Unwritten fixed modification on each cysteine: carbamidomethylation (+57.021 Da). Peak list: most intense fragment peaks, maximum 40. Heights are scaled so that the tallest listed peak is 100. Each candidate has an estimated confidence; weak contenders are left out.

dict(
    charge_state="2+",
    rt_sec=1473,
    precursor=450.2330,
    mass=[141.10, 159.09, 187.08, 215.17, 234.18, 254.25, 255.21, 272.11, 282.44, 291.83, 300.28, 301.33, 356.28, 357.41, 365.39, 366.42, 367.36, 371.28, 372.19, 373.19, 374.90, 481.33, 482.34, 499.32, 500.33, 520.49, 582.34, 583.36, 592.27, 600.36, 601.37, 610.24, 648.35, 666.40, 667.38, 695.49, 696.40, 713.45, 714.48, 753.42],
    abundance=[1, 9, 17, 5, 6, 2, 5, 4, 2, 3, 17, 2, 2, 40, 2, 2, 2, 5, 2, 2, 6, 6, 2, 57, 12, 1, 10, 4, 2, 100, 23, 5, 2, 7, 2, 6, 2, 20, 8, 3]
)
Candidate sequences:
* DALTGAHSK (confidence 99%)
Modified residues: none; Molecular formula: C37H62N12O14; Calculated monoisotopic mass: 898.4508 Da; Explained intensity: 86%; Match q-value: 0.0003; Neutral mass: 898.451 Da
Peak identities:
a2	159.09
b2	187.08
y2	234.18
b3	300.28
y7++	357.41
y3	371.28
y5-H2O	481.33
y5	499.32
y5 13C	500.33
y6-H2O	582.34
y6	600.36
y6 13C	601.37
b7-H2O	648.35
b7	666.40
b7 13C	667.38
y7-H2O	695.49
y7	713.45
y7 13C	714.48
b8	753.42

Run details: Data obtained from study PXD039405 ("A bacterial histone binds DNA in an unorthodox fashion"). Recorded for this sample: organism: Bdellovibrio bacteriovorus; material: cells; extract: sucrose gradient top fraction (soluble cytosolic proteins); method: LTQ Orbitrap Velos, CID, 120 min stepped gradient. The protease used was trypsin. MS/MS fragmentation: CID. Low-resolution MS/MS; allow 0.5 m/z on fragment masses.